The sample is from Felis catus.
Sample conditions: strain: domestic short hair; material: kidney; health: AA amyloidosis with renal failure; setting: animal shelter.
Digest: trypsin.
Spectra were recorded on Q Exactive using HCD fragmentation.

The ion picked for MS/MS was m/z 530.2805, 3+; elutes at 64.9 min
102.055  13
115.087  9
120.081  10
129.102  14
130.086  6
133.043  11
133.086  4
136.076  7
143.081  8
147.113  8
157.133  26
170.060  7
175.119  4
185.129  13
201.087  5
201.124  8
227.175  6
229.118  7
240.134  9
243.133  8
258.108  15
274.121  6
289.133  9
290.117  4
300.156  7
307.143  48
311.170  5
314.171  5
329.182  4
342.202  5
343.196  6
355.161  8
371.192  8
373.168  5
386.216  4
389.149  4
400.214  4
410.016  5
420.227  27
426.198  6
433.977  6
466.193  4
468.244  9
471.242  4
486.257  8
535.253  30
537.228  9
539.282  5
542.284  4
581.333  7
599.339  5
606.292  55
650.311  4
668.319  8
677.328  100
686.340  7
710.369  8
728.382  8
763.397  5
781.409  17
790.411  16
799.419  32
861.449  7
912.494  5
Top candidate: EKDILEAIAADLC(+57.02)K, 99%
Mods: carbamidomethylation on C13 | Precursor error: +1.2 ppm | Backbone bonds with an ion: 11 of 13 | From protein: Aldehyde dehydrogenase (ALDH3A2, A0ABI7XY13) | Location: 38-51 | Organism: Felis catus | Precursor neutral mass: 1587.820 Da
Fragment ions: y6 = 677.328 | y5 = 606.292 | y2 = 307.143 | b7 = 799.419 | y4 = 535.253 | y3 = 420.227 | internal AI-CO = 157.133 | b7-H2O = 781.409 | y7 = 790.411 | internal AAD = 258.108 | y1-H2O = 129.102 | a1 = 102.055 | internal AI = 185.129 | imm(C(cam)) = 133.043 | b2-H2O = 240.134 | internal AA-CO = 115.087 | b4-H2O = 468.244 | y2-H2O = 289.133 | internal IAAD = 371.192 | y1 = 147.113 | internal AA = 143.081 | b6-H2O = 710.369 | internal DI-CO = 201.124 | b6 = 728.382 | b4 = 486.257 | internal LE = 243.133 | b3-H2O = 355.161 | b5-H2O = 581.333 | y8 = 861.449 | internal DI = 229.118 | internal ADL = 300.156 | y1-NH3 = 130.086 | internal LC(+57.02) = 274.121 | internal IL = 227.175 | internal EA = 201.087 | internal LEA = 314.171 | b8 = 912.494 | b5 = 599.339 | b3 = 373.168 | internal DIL = 342.202 | b7²⁺ = 400.214 | y2-NH3 = 290.117 | internal DILE = 471.242 | internal DLC(+57.02) = 389.149